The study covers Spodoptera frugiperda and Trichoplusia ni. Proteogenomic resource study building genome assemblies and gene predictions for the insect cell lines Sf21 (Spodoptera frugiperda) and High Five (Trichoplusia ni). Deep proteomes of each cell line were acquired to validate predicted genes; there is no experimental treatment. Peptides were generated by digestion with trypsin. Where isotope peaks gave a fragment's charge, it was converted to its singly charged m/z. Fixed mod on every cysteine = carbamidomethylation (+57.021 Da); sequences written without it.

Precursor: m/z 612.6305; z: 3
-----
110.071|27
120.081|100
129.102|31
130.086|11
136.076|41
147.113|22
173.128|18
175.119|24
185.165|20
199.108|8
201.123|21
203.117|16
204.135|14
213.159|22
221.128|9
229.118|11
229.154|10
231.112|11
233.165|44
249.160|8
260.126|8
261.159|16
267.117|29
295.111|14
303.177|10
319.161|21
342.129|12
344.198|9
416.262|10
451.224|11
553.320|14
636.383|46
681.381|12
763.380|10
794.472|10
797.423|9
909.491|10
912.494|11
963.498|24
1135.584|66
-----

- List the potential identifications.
  1. M[+15.9949]FSATFPEDIQHLAGR [almost certain]

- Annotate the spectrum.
  175.119 → y1
303.177 → y3
416.262 → y4
553.320 → y5
681.381 → y6
794.472 → y7
909.491 → y8
1135.584 → y10
295.111 → b2
231.112 → b2-CH4SO
267.117 → a2
260.126 → internal SAT
342.129 → internal PED
110.071 → Imm-H
120.081 → Imm-F

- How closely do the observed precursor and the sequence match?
  m/z (calc) = 612.6297; error = +1.3 ppm.

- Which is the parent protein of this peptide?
  RNA helicase (LOC118265968, A0A9R0DPA6, Spodoptera frugiperda), residues 371 to 386; the same sequence is also encoded elsewhere (other genes: 2).

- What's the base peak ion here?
  Ion: Imm-F. m/z: 120.081. Corresponds to the immonium ion of phenylalanine.